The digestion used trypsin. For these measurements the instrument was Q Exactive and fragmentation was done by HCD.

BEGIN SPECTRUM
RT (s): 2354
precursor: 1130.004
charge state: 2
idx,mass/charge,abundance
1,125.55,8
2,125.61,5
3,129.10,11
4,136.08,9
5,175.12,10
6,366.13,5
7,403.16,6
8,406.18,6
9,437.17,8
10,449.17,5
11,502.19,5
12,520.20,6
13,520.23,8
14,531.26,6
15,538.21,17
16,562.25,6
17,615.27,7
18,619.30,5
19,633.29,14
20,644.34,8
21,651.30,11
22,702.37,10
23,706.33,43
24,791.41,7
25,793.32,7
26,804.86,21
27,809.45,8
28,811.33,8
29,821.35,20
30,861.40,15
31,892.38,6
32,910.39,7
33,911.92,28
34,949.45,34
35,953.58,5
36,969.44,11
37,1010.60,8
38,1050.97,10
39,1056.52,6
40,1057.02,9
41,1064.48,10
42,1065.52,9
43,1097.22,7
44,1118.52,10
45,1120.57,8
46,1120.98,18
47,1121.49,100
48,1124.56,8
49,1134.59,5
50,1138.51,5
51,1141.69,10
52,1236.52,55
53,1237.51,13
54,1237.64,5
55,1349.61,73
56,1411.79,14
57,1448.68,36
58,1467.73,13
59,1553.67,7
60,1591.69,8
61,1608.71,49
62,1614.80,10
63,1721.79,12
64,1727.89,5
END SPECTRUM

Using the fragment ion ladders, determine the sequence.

A neutral mass of 2257.993 Da follows from the precursor at m/z 1130.004 with charge 2+.

y series, read from the C-terminus, beginning at water plus a proton (19.018):
y1 175.12: +156.10 = R
y3 406.18: +231.06 = possibly A + C(+57.02) (order not shown)
y4 520.23: +114.05 = N
y5 619.30: +99.07 = V
y6 706.33: +87.03 = S
y7 821.35: +115.02 = D
y8 949.45: +128.10 = K
y9 1064.48: +115.03 = D
y10 1121.49: +57.01 = G
y11 1236.52: +115.03 = D
y12 1349.61: +113.09 = L/I
y13 1448.68: +99.07 = V
y14 1608.71: +160.03 = C(+57.02)
y15 1721.79: +113.08 = L/I
From the last y ion to the intact peptide (MH+): 537.21 = a gap, not read here

The b ladder begins at 1.007 (a proton) and is read from the N-terminus:
b ion 437.17: +436.16 = a gap, not read here
b ion 538.21: +101.04 = T
b ion 651.30: +113.09 = L/I
b ion 811.33: +160.03 = C(+57.02)
b ion 910.39: +99.06 = V
b ion 1138.51: +228.12 = possibly D + L/I, or E + V (order not shown)
b ion 1553.67: +415.16 = a gap, not read here

Result: [436.16 Da]TLC[Carbamidomethyl]VLDGDKDSVN[231.06 Da]R, incomplete where a mass is shown. Each L may be isoleucine.

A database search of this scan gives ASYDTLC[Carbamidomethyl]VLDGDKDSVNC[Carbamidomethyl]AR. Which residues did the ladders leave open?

ASYD accounts for the 436.16 gap (calc. 436.159).
C[Carbamidomethyl]A accounts for the 231.06 gap (calc. 231.068).
Total: 2257.994 Da calculated, 2257.993 Da from the precursor.

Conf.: high, 99%
Peak labels:
- Y immonium, 136.08
- y1, 175.12
- int. SYD, 366.13
- y3, 406.18
- b4, 437.17
- b5-H2O, 520.20
- y4, 520.23
- b5, 538.21
- y5, 619.30
- b6-H2O, 633.29
- b6, 651.30
- y6, 706.33
- b7-H2O, 793.32
- y14^2+, 804.86
- b7, 811.33
- y7, 821.35
- y15^2+, 861.40
- b8-H2O, 892.38
- b8, 910.39
- y16^2+, 911.92
- y8, 949.45
- y17^2+, 969.44
- y18^2+, 1050.97
- y9, 1064.48
- y10, 1121.49
- b10, 1138.51
- y11, 1236.52
- y12, 1349.61
- y13, 1448.68
- b14, 1553.67
- y14-NH3, 1591.69
- y14, 1608.71
- y15, 1721.79